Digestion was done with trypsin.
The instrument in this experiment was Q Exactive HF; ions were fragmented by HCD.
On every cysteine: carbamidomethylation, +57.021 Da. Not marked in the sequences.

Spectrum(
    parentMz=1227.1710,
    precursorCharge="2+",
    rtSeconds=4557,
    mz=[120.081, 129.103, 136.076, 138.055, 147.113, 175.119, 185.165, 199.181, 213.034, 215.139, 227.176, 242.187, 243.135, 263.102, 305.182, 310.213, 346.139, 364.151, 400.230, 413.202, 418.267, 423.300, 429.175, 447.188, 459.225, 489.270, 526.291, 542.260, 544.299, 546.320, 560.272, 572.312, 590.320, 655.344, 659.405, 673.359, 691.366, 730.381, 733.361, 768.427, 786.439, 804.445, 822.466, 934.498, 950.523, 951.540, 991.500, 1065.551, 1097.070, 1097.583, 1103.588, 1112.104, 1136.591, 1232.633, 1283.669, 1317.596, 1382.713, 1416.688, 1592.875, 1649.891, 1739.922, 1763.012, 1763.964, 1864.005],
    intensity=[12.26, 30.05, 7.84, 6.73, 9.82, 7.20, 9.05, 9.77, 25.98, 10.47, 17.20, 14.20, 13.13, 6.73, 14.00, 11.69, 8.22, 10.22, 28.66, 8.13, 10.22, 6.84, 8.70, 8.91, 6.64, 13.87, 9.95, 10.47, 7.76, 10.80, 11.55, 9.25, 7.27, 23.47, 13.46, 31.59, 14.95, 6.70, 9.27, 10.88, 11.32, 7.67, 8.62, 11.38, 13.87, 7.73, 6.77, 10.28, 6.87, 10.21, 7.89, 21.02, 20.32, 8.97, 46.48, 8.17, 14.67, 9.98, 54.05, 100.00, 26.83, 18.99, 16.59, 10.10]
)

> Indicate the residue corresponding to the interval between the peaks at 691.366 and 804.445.
A gap of 113.079 fits leucine or isoleucine (L/I), residue mass 113.084.

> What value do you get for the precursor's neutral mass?
The calculation (m/z − 1.00728) × 2 returns 2452.327 Da.

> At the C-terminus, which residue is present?
Lysine (K).

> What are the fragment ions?
* 147.113 = y1 +K
* 305.182 = y3 +SA
* 418.267 = y4 +L
* 546.320 = y5 +Q
* 659.405 = y6 +L
* 822.466 = y7 +Y
* 950.523 = y8 +Q
* 1065.551 = y9 +D
* 1136.591 = y10 +A
* 1283.669 = y11 +F
* 1382.713 = y12 +V
* 1592.875 = y14 +PL
* 1649.891 = y15 +G
* 1864.005 = y17 +TI
* 227.176 = b2 +LL
* 489.270 = b4 +FD
* 590.320 = b5 +T
* 691.366 = b6 +T
* 804.445 = b7 +I
* 129.103 = y1-H2O
* 572.312 = b5-H2O
* 673.359 = b6-H2O
* 786.439 = b7-H2O
* 199.181 = a2
* 215.139 = int. TI
* 263.102 = int. FD
* 310.213 = int. PLV
* 346.139 = int. FDT-H2O
* 364.151 = int. FDT
* 120.081 = Imm-F
* 136.076 = Imm-Y

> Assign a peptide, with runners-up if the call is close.
#1 LLFDTTIGPLVFADQYLQLSAK: very strong

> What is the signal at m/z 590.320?
It is b5 at m/z 590.320: the first 5 residues (LLFDT), charge 1+.

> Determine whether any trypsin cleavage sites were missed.
No missed sites.